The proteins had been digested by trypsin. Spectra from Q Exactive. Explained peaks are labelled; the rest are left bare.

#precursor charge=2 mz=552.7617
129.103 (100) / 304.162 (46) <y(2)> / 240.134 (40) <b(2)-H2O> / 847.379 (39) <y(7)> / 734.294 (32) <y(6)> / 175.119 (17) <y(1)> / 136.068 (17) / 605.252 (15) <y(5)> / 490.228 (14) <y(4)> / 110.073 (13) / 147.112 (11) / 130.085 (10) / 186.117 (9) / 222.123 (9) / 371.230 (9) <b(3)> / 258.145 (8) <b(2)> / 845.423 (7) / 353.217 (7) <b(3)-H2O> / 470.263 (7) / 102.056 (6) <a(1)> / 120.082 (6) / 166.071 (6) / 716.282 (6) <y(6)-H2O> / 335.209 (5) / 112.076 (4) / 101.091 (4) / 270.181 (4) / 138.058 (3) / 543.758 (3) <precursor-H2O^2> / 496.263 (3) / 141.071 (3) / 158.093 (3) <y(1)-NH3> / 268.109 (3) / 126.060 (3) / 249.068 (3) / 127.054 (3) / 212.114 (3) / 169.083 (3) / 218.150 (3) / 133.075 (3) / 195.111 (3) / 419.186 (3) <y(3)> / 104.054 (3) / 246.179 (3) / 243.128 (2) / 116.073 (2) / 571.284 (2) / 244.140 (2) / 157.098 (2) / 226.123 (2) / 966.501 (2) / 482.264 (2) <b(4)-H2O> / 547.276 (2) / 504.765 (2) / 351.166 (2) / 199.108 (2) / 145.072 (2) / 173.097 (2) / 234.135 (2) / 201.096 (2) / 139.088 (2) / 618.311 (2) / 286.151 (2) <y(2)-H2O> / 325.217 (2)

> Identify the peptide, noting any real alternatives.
{"EKIEDADER": "99%"}